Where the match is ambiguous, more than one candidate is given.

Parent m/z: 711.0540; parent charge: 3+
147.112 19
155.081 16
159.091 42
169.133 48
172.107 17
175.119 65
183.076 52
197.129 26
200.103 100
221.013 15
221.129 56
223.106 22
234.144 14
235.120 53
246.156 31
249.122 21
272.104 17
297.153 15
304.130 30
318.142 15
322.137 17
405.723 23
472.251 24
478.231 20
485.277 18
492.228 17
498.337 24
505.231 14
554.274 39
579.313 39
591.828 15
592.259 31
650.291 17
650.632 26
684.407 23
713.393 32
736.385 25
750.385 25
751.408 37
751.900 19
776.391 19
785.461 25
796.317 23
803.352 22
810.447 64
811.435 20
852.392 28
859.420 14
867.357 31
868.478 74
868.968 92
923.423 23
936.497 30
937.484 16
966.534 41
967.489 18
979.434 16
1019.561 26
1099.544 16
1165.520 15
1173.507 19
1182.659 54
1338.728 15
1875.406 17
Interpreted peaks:
- y1 +R, 175.12
- y2 +A, 246.16
- y4 +PE, 472.25
- y6 +QI, 713.39
- y7 +P, 810.45
- y7^2+, 405.72
- y10 +PFK, 1182.66
- y10^2+, 591.83
- y12 +GV, 1338.73
- y13^2+ +Y, 751.41
- y15^2+ +PH, 868.48
- y17^2+ +PV, 966.53
- b2 +AQ, 200.10
- b3 +P, 297.15
- y14-NH3^2+, 811.44
- b2-NH3, 183.08
- a2, 172.11
- int. PHYGV, 554.27
Best match: AQPVPHYGVPFKPQIPEAR
Certainty: 99%
Could also be: none close
Molecular formula: C100H151N27O25; Calculated mass: 2130.1374 Da; Share of listed intensity explained: 38%; Protein match: Targeting protein for Xklp2 (TPX2, Q9ULW0); Position in protein: 513-531; Protein's organism: Homo sapiens; Order not fixed by the main ion series: A1-Q2, P5-H6, G8-V9, P10-K12, Q14-I15, P16-E17

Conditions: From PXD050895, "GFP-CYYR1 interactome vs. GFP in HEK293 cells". The sample was sourced from Homo sapiens. Recorded for this sample: strain: HEK293; material: cell lysate; extract: GFP-Trap affinity pull-down. Enzymatic digestion was performed using trypsin. Instrument: Q Exactive HF-X; fragmentation: HCD.